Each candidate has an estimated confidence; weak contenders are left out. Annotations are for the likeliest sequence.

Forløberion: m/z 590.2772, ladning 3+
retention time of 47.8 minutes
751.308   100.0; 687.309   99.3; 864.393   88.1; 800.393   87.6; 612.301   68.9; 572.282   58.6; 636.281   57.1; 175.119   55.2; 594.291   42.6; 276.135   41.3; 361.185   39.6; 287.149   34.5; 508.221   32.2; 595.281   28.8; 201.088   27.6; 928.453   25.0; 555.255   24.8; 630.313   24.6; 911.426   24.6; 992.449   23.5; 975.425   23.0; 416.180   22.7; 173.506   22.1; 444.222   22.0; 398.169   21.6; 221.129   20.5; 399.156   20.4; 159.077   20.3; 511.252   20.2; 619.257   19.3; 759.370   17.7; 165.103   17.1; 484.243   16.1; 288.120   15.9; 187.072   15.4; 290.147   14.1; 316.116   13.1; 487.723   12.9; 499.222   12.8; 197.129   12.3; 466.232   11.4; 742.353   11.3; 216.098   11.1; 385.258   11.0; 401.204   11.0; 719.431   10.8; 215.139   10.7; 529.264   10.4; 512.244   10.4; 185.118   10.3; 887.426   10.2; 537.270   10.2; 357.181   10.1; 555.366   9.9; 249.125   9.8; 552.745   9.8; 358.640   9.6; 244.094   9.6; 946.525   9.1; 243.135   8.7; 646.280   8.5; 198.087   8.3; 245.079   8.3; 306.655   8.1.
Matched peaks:
y1 +R 175.119
y2 +D 290.147
y3 +A 361.185
y4 +M(+15.99) 508.221
y5 +Q 636.281
y6 +D 751.308
y7 +L 864.393
y8 +Q 992.449
b2 +QS 216.098
b4 +AE 416.180
b5 +L 529.264
b6 +T 630.313
y4-64 444.222
y5-64 572.282
y5-17 619.257
y6-64 687.309
y7-64 800.393
y8-64 928.453
y8-17 975.425
y8-18^2 487.723
b2-18 198.087
b4-18 398.169
b4-17 399.156
b5-18 511.252
b6-18 612.301
b7-18 759.370
b8-18 887.426
int SA 159.077
int AD 187.072
int LT-18 197.129
int AE 201.088
int LT 215.139
int TF-28 221.129
int EL 243.135
int DQ 244.094
int TF 249.125
int FQ 276.135
int SAE 288.120
int QLD 357.181
int SAEL 401.204
Proposed sequence: QSAELTFQLDQM(+15.99)ADR, probability 99%
Modified residues: oxidation on M12
Monoisotopic mass: 1767.8098 Da
Intensity explained: 76%
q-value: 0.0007
Protein: Paramyosin (MEDL_24660, A0A8S3RM96)
Organism: Mytilus edulis
Order not shown by the fragments: Q1-S2, A3-E4

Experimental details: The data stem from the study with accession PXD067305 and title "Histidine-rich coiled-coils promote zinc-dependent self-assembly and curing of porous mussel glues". Sample organism: Mytilus edulis. The digestion used trypsin. Acquired on Orbitrap Fusion.